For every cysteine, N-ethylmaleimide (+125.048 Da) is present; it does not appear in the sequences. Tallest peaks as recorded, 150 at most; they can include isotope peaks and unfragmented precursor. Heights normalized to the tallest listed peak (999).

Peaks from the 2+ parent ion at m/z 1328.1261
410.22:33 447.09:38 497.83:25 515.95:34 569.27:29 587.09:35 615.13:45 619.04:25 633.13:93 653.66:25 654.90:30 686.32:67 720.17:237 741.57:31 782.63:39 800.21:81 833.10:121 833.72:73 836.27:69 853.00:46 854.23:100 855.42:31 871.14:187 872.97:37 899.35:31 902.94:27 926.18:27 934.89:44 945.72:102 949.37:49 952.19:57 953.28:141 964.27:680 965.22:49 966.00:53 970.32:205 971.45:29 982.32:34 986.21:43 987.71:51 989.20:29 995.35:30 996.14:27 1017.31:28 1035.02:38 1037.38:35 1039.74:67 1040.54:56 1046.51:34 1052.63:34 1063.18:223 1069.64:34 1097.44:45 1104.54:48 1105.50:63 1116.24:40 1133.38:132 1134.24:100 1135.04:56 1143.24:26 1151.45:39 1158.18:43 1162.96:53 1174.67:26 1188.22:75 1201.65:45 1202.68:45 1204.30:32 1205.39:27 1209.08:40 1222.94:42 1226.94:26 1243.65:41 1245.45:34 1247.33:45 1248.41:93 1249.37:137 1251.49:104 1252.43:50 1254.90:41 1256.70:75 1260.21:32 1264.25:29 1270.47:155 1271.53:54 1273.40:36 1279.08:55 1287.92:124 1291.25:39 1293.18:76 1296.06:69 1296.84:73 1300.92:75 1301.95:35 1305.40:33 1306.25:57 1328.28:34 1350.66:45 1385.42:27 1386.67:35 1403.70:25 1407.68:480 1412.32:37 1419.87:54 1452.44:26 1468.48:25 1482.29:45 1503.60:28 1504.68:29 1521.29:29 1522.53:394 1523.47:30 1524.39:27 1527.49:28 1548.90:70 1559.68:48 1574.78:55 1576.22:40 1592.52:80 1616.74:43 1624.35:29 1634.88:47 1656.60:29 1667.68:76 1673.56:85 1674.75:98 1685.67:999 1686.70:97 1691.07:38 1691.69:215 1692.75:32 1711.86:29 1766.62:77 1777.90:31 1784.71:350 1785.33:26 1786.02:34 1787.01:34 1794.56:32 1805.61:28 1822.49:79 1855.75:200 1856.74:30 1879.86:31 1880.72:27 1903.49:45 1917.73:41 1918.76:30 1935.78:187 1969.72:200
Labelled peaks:
447.09 → y5
633.13 → y7 +GE
720.17 → y8 +S
833.10 → y9 +L
964.27 → y10 +M
1063.18 → y11 +V
1249.37 → y13 +DA
1407.68 → y15 +GT
1522.53 → y16 +D
1685.67 → y17 +Y
1784.71 → y18 +V
1855.75 → y19 +A
1969.72 → y20 +N
800.21 → b8
871.14 → b9 +A
970.32 → b10 +V
1133.38 → b11 +Y
1248.41 → b12 +D
1305.40 → b13 +G
1592.52 → b16 +TDA
1691.69 → b17 +V
1935.78 → b19 +ML
1667.68 → y17-H2O
1766.62 → y18-H2O
854.23 → b9-NH3
953.28 → b10-NH3
1673.56 → b17-H2O
1805.61 → b18-NH3
1917.73 → b19-H2O
587.09 → a6
855.42 → b9-NH3 13C
965.22 → y10 13C
971.45 → b10 13C
1134.24 → b11 13C
1523.47 → y16 13C
1686.70 → y17 13C
1692.75 → b17 13C
1856.74 → y19 13C
Candidate peptides:
- AEVTDVANAVYDGTDAVMLSGETAAGK 0.99
PTMs: none; Precursor mass error: -0.2 ppm; Explained intensity: 56%; Bonds covered: 14 of 26; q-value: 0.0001; Measured neutral mass: 2654.238 Da

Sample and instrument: Enzymatic digestion was performed using trypsin. These are CID spectra acquired on Orbitrap Fusion Lumos. The fragment scans are low resolution (about ±0.5 m/z).